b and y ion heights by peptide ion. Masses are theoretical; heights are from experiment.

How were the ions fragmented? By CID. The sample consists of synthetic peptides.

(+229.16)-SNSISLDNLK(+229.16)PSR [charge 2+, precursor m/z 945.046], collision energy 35
317.202	43	b1
359.204	478	y3
431.245	217	b2
472.298	391	y6++
518.277	652	b3
529.811	87	y7++
586.353	261	y8++
631.361	825	b4
686.411	87	y10++
716.462	739	y4
718.393	304	b5
765.948	608	b10++
786.949	434	y12++
814.475	478	b11++
829.546	304	y5
831.477	348	b6
857.991	391	b12++
1058.616	304	y7
1060.547	304	b8
1171.700	261	y8
1173.631	217	b9
1258.732	999	y9
1371.816	304	y10
1458.848	174	y11
1530.889	695	b10
1572.891	174	y12
1714.974	391	b12

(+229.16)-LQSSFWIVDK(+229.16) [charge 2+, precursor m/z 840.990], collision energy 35
343.254	190	b1
376.276	999	y1
471.313	200	b2
491.303	290	y2
558.345	140	b3
590.371	360	y3
645.377	190	b4
703.455	280	y4
792.445	310	b5
889.534	300	y5
978.525	360	b6
1036.603	190	y6
1091.609	390	b7
1123.635	150	y7
1190.677	250	b8
1210.667	260	y8
1305.704	969	b9
1338.725	220	y9

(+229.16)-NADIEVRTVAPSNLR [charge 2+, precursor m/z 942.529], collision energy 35
288.203	12	y2
344.213	46	b1
415.250	46	b2
530.277	546	b3
556.830	279	y10++
586.331	116	y5
614.348	12	b9++
621.352	23	y11++
643.361	70	b4
649.867	23	b10++
657.368	105	y6
677.894	999	y12++
698.393	12	b11++
735.407	81	y13++
741.909	23	b12++
756.436	81	y7
770.926	93	y14++
772.404	360	b5
798.931	151	b13++
855.473	174	b14++
857.484	221	y8
871.472	81	b6
1013.585	12	y9
1027.573	58	b7
1112.653	256	y10
1128.621	35	b8
1227.689	58	b9
1241.696	23	y11
1298.727	105	b10
1354.780	197	y12
1596.854	35	b13
1709.938	93	b14

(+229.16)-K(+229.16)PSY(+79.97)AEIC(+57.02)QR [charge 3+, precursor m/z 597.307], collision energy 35
175.119	30	y1
288.650	20	y4++
294.218	999	b1++
303.178	70	y2
342.744	20	b2++
386.260	80	b3++
463.208	210	y3
507.775	80	b4++
543.293	210	b5++
553.720	80	y8++
576.292	430	y4
587.428	440	b1
607.815	659	b6++
664.357	460	b7++
705.335	100	y5
744.372	270	b8++
771.513	30	b3
776.372	160	y6
808.401	290	b9++
1019.402	50	y7
1106.434	90	y8
1203.486	549	y9
1214.622	10	b6

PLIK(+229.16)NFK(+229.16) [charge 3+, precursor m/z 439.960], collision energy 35
211.144	130	b2
324.228	50	b3
341.247	310	b4++
376.276	659	y1
398.268	90	b5++
471.802	190	b6++
497.826	420	y4++
523.344	999	y2
554.368	549	y5++
610.910	80	y6++
637.387	150	y3
681.486	10	b4

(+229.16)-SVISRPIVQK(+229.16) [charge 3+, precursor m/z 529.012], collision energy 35
302.205	12	y3++
317.202	72	b1
358.747	12	y4++
376.276	217	y1
386.748	397	b5++
407.273	60	y5++
416.271	205	b2
435.274	24	b6++
491.816	48	b7++
504.334	277	y2
541.350	12	b8++
585.382	156	y8++
603.403	253	y3
605.379	144	b9++
616.387	84	b4
634.916	265	y9++
716.487	999	y4
772.488	24	b5
813.540	373	y5

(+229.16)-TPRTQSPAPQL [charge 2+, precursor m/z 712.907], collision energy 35
260.160	10	y2
331.218	160	b1
357.213	410	y3
407.243	10	b5++
428.250	30	y4
450.759	30	b6++
499.275	50	y9++
525.303	80	y5
534.804	220	b8++
547.801	20	y10++
583.330	170	b9++
584.372	40	b3
612.335	30	y6
647.359	999	b10++
685.419	20	b4
813.478	90	b5
900.510	160	b6
997.543	30	y9
1068.600	809	b8
1094.595	619	y10